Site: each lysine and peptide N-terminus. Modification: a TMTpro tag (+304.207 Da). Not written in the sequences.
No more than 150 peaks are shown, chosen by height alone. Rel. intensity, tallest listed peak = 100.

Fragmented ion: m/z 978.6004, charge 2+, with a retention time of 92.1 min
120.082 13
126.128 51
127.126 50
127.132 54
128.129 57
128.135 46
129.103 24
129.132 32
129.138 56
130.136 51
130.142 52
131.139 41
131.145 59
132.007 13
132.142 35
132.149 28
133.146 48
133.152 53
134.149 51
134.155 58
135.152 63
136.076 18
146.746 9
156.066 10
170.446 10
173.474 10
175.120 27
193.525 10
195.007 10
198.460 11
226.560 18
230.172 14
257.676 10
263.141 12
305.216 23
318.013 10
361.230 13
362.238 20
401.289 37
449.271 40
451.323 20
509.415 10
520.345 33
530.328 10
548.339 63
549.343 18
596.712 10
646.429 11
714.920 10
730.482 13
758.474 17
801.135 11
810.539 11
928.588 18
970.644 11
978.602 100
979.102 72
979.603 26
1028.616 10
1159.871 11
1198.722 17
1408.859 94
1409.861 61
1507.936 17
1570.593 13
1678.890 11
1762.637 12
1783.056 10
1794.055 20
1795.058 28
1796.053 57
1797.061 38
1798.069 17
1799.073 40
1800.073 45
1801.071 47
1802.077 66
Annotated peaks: 175.120 is y1 | 401.289 is y3 | 1028.616 is y9 | 1198.722 is y11 | 1408.859 is y13 | 1507.936 is y14 | 362.238 is b1 | 449.271 is b2 | 548.339 is b3 | 758.474 is b5 | 928.588 is b7 | 530.328 is b3-H2O | 520.345 is a3 | 730.482 is a5 | 978.602 is precursor++ | 305.216 is cleaved tag | 126.128 is tag reporter | 127.126 is tag reporter | 127.132 is tag reporter | 128.129 is tag reporter | 128.135 is tag reporter | 129.132 is tag reporter | 129.138 is tag reporter | 130.136 is tag reporter | 130.142 is tag reporter | 131.139 is tag reporter | 131.145 is tag reporter | 132.142 is tag reporter | 132.149 is tag reporter | 133.146 is tag reporter | 133.152 is tag reporter | 134.149 is tag reporter | 134.155 is tag reporter | 135.152 is tag reporter | 549.343 is b3 iso1 | 979.102 is precursor++ iso1 | 979.603 is precursor++ iso2 | 1409.861 is y13 iso1
Candidate: GSVPLGLATVLQDLLR, probability 90%
PTMs: only the fixed ones
Elemental formula: C82[13C]7H155N21[15N]2O25
Theoretical neutral mass: 1955.1740 Da
Error: +6.3 ppm
Explained intensity: 69%
Bond coverage: 7 of 15
Species: Mus musculus
Order not fixed by the main ion series: P4-L5, G6-L7, A8-D13

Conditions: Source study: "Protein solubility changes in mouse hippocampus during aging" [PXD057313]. Organism of origin: Mus musculus. Sample conditions: run type: fraction series; material: hippocampus; fraction: 34. The peptides result from digestion with trypsin. MS instrument: Orbitrap Exploris 480 | fragmentation: HCD.